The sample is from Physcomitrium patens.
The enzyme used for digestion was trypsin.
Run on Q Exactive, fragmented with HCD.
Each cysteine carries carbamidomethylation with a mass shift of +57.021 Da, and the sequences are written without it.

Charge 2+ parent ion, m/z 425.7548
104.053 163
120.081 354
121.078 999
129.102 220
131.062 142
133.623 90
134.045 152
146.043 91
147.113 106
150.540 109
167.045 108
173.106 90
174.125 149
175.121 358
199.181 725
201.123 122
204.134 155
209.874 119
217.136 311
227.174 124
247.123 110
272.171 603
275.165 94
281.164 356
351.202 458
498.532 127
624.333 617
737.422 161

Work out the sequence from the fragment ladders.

The precursor m/z of 425.7548 at charge 2+ translates to a neutral mass of 849.495 Da.

y ladder, read from the C-terminal end, beginning with water plus a proton (19.018):
y1 147.113: +128.095 = K
y2 204.134: +57.021 = G
y3 351.202: +147.068 = F
y 624.333: +273.131 = perhaps C(+57.02) + L/I, or S + W (order unknown)
y 737.422: +113.089 = L/I
The last y ion falls 113.08 short of MH+, which corresponds to L/I

These steps get as far as LL{273.131}FGK, leaving the gaps open. Read L as L or I.

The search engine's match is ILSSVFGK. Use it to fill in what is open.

The gap of 273.131 is SSV, calculated 273.132.
The peptide's calculated mass is 849.496 Da.

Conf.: near certain, 99%
Labelled peaks: 120.081 (imm(F)); 129.102 (y1-H2O); 147.113 (y1); 199.181 (a2); 204.134 (y2); 227.174 (b2); 351.202 (y3); 624.333 (y6); 737.422 (y7)